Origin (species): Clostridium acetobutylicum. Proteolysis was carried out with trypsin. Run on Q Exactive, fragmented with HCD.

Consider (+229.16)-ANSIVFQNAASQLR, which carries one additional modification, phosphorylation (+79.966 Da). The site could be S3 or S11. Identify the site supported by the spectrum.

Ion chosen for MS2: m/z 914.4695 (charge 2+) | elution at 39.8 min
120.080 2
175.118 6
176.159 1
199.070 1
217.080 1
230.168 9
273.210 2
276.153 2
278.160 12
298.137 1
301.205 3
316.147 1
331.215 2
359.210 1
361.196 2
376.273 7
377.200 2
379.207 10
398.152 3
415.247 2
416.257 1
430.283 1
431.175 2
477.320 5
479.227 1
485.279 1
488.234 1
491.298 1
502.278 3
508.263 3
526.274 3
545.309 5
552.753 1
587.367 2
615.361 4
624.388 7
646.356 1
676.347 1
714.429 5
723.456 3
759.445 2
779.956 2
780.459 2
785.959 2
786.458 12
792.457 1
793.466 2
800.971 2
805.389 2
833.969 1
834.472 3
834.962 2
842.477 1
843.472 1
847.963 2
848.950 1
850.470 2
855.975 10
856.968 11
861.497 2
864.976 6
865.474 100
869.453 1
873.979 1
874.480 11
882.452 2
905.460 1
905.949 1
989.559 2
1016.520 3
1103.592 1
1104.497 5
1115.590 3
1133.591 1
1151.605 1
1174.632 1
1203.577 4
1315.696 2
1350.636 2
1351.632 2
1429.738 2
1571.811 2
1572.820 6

It sits on S11: (+229.16)-ANSIVFQNAAS(+79.97)QLR. A modification at S11 accounts for b3 at 502.278, b4 at 615.361 and b5 at 714.429, whereas one at S3 does not.

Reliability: 99%
Labelled peaks:
120.080,imm F
175.118,y1
230.168,whole tag
273.210,a1
301.205,b1
415.247,b2
416.257,y3
485.279,y4-H3PO4
502.278,b3
587.367,a4
615.361,b4
714.429,b5
861.497,b6
865.474,parent-H3PO4 2+
869.453,y8-H3PO4
905.460,parent-H2O 2+
905.949,parent-NH3 2+
989.559,b7
1016.520,y9-H3PO4
1103.592,b8
1115.590,y10-H3PO4
1174.632,b9
1315.696,y12-H3PO4
1429.738,y13-H3PO4